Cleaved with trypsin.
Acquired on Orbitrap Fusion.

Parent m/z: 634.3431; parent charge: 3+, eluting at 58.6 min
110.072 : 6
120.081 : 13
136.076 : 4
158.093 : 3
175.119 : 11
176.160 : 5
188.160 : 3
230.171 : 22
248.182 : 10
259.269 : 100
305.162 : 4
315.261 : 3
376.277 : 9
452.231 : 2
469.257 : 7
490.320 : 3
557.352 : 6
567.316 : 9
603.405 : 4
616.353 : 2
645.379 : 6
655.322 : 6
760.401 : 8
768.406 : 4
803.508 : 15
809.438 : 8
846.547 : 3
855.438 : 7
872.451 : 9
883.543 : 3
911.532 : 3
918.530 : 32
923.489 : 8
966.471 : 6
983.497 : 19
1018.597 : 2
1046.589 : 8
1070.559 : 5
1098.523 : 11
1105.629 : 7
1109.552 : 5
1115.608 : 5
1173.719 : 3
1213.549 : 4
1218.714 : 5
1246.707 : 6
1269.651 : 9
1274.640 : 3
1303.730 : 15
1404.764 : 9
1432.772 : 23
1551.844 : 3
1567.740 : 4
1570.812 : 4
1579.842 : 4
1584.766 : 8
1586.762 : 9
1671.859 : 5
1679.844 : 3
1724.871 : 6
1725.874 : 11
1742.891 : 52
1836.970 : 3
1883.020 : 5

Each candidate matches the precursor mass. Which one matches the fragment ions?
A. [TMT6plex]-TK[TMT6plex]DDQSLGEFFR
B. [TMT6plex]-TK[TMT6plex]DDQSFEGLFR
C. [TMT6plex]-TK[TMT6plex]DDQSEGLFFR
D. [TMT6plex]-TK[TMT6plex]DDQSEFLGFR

A, which is [TMT6plex]-TK[TMT6plex]DDQSLGEFFR. b and y ions matched: 17 for A, 12 for B, 14 for C and 12 for D.

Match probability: 99%
Fragment assignments: 175.119 y1 | 469.257 y3 | 655.322 y5 | 768.406 y6 | 855.438 y7 | 983.497 y8 | 1098.523 y9 | 1213.549 y10 | 1570.812 y11 | 803.508 b3 | 918.530 b4 | 1046.589 b5 | 567.316 b6^2 | 1246.707 b7 | 1303.730 b8 | 1432.772 b9 | 1579.842 b10 | 158.093 y1-NH3 | 305.162 y2-NH3 | 452.231 y3-NH3 | 966.471 y8-NH3 | 1115.608 b6-H2O | 1018.597 a5 | 1218.714 a7 | 1551.844 a10 | 120.081 immonium F | 230.171 tag ion